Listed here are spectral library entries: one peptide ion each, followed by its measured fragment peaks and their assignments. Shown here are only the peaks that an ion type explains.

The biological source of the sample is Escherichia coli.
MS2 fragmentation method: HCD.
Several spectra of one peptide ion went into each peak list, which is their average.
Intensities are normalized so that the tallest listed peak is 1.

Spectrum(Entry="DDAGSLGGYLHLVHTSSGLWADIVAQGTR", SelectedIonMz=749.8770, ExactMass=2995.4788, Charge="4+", peaks={
    110.071: (0.225, "imm(H)"),
    136.076: (0.490, "imm(Y)"),
    158.094: (0.099, "y1-NH3"),
    159.092: (0.635, "imm(W)"),
    173.129: (0.235, "SL-CO internal"),
    175.119: (0.283, "y1"),
    198.088: (0.086, "AGS-H2O internal"),
    201.124: (0.172, "SL internal"),
    203.066: (0.494, "a2"),
    216.099: (0.098, "AGS internal"),
    228.134: (0.161, "LGG internal"),
    229.119: (0.134, "DI internal"),
    231.061: (1.000, "b2"),
    274.105: (0.086, "a3"),
    278.113: (0.163, "GGY internal"),
    302.098: (0.201, "b3"),
    333.188: (0.157, "y3"),
    359.119: (0.204, "b4"),
    428.141: (0.226, "b5-H2O"),
    446.153: (0.084, "b5"),
    461.248: (0.209, "y4"),
    532.284: (0.580, "y5"),
    631.354: (0.611, "y6"),
    718.343: (0.107, "b14²⁺"),
    744.439: (0.325, "y7"),
    859.464: (0.324, "y8"),
    930.498: (0.376, "y9"),
    1116.591: (0.104, "y10")
})
Assignment confidence: confident

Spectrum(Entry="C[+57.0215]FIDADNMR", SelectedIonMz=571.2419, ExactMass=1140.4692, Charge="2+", peaks={
    120.081: (0.279, "imm(F)"),
    133.043: (0.180, "a1"),
    158.093: (0.040, "y1-NH3"),
    175.119: (0.203, "y1"),
    201.124: (0.057, "ID-CO internal"),
    229.119: (0.051, "ID internal"),
    280.112: (1.000, "a2"),
    306.160: (0.053, "y2"),
    308.107: (0.232, "b2"),
    403.176: (0.047, "b3-H2O"),
    420.203: (0.240, "y3"),
    535.231: (0.065, "y4"),
    606.268: (0.350, "y5"),
    721.295: (0.445, "y6"),
    834.379: (0.388, "y7"),
    981.447: (0.060, "y8")
})
Assignment confidence: confident